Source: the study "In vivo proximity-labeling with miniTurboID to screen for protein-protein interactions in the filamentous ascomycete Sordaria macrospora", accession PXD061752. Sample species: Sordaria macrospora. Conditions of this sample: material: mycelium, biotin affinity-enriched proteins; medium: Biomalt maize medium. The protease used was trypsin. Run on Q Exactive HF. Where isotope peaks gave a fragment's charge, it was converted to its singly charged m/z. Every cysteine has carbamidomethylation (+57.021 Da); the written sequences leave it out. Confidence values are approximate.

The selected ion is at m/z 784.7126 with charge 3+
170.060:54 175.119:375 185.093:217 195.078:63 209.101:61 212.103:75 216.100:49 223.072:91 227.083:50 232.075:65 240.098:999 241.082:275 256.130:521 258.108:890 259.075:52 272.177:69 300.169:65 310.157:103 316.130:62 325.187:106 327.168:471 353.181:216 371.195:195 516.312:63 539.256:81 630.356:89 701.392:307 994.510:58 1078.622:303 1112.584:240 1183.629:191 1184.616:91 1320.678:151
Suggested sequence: EQIWEM[Oxidation]QAHAGK[Biotin]ANELVR 85%
Modifications: oxidation on M6 and biotinylation on K12
Calculated mass: 2351.1151 Da
Mass error: +0.4 ppm
Share of listed intensity explained: 65%
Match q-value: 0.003
Protein match: Uncharacterized protein (SMACR_05559, A0A8S8ZTV1)
Measured neutral mass: 2351.116 Da
Residues the ladder does not order: E1-Q2, W4-A8, G11-K12, E15-V17
What each peak is: 175.119 y1, 516.312 y4, 630.356 y5, 701.392 y6, 1112.584 y8, 1183.629 y9, 1320.678 y10, 258.108 b2, 371.195 b3, 240.098 b2-H2O, 241.082 b2-NH3, 353.181 b3-H2O, 539.256 b4-H2O, 209.101 internal AH, 272.177 internal IW-CO, 300.169 internal IW, 316.130 internal WE